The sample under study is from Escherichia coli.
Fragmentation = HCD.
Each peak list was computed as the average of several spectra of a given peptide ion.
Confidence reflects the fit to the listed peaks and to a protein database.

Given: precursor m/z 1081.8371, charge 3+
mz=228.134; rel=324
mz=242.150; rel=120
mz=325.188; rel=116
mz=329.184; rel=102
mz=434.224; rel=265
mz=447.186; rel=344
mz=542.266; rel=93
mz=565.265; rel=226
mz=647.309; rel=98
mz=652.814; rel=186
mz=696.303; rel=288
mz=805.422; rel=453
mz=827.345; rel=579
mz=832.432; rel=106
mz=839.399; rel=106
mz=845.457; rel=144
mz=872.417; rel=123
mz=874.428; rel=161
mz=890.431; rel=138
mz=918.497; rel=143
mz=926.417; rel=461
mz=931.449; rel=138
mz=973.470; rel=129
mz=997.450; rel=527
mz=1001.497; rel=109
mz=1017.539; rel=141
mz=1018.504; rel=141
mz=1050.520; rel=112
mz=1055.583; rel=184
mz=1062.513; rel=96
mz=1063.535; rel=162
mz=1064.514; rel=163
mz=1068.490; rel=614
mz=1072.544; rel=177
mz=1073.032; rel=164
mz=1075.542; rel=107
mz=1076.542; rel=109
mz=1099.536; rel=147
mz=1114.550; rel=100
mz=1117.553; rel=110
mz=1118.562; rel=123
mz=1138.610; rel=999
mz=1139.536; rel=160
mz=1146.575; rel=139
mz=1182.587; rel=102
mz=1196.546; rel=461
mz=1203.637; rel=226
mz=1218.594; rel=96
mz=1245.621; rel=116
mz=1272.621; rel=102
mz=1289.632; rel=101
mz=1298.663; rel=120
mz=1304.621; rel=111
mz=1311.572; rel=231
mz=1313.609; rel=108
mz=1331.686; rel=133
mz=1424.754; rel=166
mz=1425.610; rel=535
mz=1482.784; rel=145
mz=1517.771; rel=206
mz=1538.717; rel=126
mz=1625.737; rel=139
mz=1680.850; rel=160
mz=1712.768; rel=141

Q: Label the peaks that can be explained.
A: b2 at 228.134, internal-AAV at 242.150, b3 at 325.188, y3-H2O at 329.184, y4 at 434.224, internal-PSFD at 447.186, b5-NH3 at 542.266, y5 at 565.265, internal-PSFDSL at 647.309, y6 at 696.303, y7 at 827.345, b8 at 874.428, y8 at 926.417, b9 at 931.449, y9 at 997.450, y10 at 1068.490, b11-H2O at 1099.536, b11 at 1117.553, b11 13C at 1118.562, y11 at 1139.536, y12 at 1196.546, b12 at 1218.594, b13-NH3 at 1272.621, b13 at 1289.632, y13 at 1311.572, y14 at 1425.610, y15 at 1538.717, y16 at 1625.737, y17 at 1712.768

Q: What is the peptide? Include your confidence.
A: LNPSFDSLGSVTAGNASSINDGAAAVMMMSEAK
Estimated probability: 99%
Competing matches: nothing close

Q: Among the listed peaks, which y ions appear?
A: y4, y5, y6, y7, y8, y9, y10, y11, y12, y13, y14, y15, y16 and y17.

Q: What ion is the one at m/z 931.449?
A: m/z: 931.449 | Ion: b9 | Description: the first 9 residues (LNPSFDSLG), charge 1+

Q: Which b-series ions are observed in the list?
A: b2, b3, b8, b9, b11, b12 and b13.